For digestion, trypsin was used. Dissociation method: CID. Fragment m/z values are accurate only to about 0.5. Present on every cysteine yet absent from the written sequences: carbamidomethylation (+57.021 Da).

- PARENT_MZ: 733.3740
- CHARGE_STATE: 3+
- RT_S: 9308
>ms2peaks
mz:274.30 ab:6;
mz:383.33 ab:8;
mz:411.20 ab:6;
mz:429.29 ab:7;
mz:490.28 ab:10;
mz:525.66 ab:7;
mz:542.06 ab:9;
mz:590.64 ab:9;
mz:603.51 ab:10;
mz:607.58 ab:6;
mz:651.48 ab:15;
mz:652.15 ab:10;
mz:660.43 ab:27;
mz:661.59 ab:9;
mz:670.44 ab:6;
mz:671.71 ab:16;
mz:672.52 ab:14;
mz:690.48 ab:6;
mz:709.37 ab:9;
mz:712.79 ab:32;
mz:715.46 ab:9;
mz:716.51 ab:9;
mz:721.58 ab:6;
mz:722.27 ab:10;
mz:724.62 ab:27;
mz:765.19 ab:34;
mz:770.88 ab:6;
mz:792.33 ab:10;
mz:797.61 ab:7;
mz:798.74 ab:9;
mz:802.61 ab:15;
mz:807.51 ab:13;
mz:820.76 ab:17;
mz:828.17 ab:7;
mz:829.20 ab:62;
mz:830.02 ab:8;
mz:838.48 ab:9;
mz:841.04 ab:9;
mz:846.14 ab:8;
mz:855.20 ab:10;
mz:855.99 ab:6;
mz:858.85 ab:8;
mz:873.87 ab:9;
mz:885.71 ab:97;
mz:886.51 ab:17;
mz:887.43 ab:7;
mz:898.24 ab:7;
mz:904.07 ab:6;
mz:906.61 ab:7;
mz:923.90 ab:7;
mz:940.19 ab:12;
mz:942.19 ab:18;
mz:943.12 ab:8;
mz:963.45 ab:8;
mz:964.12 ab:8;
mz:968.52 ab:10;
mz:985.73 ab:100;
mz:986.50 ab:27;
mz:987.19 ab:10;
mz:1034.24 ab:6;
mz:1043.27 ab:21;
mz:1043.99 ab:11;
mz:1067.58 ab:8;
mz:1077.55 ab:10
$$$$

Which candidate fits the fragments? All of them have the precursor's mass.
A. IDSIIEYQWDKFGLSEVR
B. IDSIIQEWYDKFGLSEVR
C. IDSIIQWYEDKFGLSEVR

C; IDSIIQWYEDKFGLSEVR. b and y ion matches: 18 for A, 20 for B and 22 for C.

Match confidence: 0.99
Peak identities: 274.30 -> y2, 411.20 -> b4-H2O, 429.29 -> b4, 490.28 -> y4, 590.64 -> y10^2, 603.51 -> y5, 660.43 -> y6, 661.59 -> y6 13C, 670.44 -> b6, 765.19 -> y12^2, 798.74 -> b13^2, 807.51 -> y7, 829.20 -> y13^2, 838.48 -> b7-H2O, 846.14 -> b14-H2O^2, 855.20 -> b14^2, 885.71 -> y14^2, 942.19 -> y15^2, 963.45 -> b16^2, 985.73 -> y16^2, 1034.24 -> y17-H2O^2, 1043.27 -> y17^2